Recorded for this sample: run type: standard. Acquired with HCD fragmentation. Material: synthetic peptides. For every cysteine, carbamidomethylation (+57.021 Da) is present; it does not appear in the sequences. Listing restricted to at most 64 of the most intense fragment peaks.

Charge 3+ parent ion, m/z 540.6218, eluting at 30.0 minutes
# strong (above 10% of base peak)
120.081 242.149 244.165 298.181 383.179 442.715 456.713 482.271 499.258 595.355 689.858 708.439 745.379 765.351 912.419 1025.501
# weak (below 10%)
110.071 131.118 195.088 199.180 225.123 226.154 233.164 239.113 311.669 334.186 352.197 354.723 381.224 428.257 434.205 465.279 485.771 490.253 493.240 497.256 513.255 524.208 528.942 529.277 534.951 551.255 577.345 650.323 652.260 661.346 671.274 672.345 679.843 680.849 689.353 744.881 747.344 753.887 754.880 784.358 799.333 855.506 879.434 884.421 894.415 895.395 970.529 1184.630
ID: LQGHDVDFLITHPK
Estimated probability: 0.99
Competing matches: n/a
Modified residues: none
Chemical formula: C74H114N20O21
Monoisotopic mass: 1618.8467 Da
Mass error: -2.0 ppm
Peaks accounted for: [(595.355, "y5"), (912.419, "b8"), (482.271, "y4"), (689.858, "y12 2+"), (765.351, "b7"), (244.165, "y2"), (708.439, "y6"), (1025.501, "b9"), (120.081, "F immonium"), (456.713, "b8 2+"), (383.179, "b7 2+"), (298.181, "y5 2+"), (745.379, "y13-NH3 2+"), (242.149, "b2"), (753.887, "y13 2+"), (354.723, "y6 2+"), (352.197, "internal ITH"), (381.224, "y3"), (855.506, "y7"), (428.257, "y7 2+"), (110.071, "H immonium"), (970.529, "y8"), (513.255, "b9 2+"), (551.255, "b5"), (650.323, "b6"), (884.421, "a8"), (239.113, "internal TH"), (661.346, "y11 2+"), (225.123, "b2-NH3"), (744.881, "y13-H2O 2+"), (195.088, "internal GH"), (226.154, "y2-H2O"), (895.395, "b8-NH3"), (1184.630, "y10"), (534.951, "precursor-NH3 3+"), (680.849, "y12-H2O 2+"), (679.843, "b12-H2O 2+"), (747.344, "b7-H2O"), (485.771, "y8 2+"), (894.415, "b8-H2O"), (465.279, "internal LITH"), (577.345, "y5-H2O"), (334.186, "internal ITH-H2O")]